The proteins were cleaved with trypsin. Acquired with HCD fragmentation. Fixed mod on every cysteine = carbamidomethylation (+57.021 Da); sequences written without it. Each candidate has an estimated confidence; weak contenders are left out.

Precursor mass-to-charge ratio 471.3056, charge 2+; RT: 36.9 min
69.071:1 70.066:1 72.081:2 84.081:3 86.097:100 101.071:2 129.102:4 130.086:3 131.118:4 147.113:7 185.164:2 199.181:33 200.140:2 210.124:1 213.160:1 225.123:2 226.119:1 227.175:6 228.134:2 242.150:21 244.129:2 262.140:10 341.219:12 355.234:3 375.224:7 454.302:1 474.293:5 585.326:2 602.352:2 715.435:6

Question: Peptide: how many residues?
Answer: Its length is 8 residues.

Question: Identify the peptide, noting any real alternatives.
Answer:
1. LILQVIDK (0.99)

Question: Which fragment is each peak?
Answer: 86.10 Imm-L/I; 199.18 a2; 242.15 internal-LQ; 341.22 internal-LQV; 262.14 y2; 147.11 y1; 375.22 y3; 227.18 b2; 715.44 y6; 474.29 y4; 129.10 y1-H2O; 84.08 Imm-K-NH3; 355.23 internal-ILQ; 130.09 y1-NH3; 228.13 internal-QV; 101.07 Imm-Q; 72.08 Imm-V; 585.33 y5-NH3; 244.13 y2-H2O; 185.16 internal-VI-CO; 602.35 y5; 200.14 internal-QV-CO; 213.16 internal-VI; 454.30 internal-ILQV